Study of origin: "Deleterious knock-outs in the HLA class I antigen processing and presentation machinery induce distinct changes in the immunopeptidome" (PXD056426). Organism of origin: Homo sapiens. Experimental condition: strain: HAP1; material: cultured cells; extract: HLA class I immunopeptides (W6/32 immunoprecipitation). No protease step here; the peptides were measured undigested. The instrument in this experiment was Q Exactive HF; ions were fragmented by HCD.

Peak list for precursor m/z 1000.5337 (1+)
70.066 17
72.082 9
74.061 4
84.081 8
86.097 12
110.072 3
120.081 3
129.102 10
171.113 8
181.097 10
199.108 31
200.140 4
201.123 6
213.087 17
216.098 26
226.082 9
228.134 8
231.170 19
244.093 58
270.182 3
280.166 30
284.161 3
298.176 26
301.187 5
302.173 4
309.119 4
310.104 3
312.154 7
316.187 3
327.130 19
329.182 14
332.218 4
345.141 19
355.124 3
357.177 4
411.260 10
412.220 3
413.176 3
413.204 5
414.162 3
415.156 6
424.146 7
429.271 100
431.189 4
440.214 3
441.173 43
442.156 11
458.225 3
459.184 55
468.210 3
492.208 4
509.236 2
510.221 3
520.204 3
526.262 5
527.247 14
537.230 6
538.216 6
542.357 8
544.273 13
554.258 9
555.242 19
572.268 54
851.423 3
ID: NETNIPTVL 99%
Modifications: none | Molecular formula: C43H73N11O16 | Matched intensity: 78% | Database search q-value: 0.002 | Protein: AP-3 complex subunit beta-2 (AP3B2, Q13367) | Residues: 403-411 | Organism: Homo sapiens | Neutral mass: 999.526 Da | Residues the ladder does not order: N1-E2, V8-L9
Interpreted peaks: 231.17 -> y2, 332.22 -> y3, 429.27 -> y4, 542.36 -> y5, 244.09 -> b2, 345.14 -> b3, 459.18 -> b4, 572.27 -> b5, 411.26 -> y4-18, 441.17 -> b4-18, 442.16 -> b4-17, 554.26 -> b5-18, 555.24 -> b5-17, 851.42 -> b8-18, 216.10 -> a2, 431.19 -> a4, 544.27 -> a5, 171.11 -> int PT-28, 181.10 -> int PT-18, 199.11 -> int PT, 200.14 -> int NI-28, 201.12 -> int TV, 228.13 -> int NI, 280.17 -> int PTV-18, 298.18 -> int PTV, 329.18 -> int TNI, 458.23 -> int ETNI, 70.07 -> imm. P, 72.08 -> imm. V, 74.06 -> imm. T, 86.10 -> imm. L/I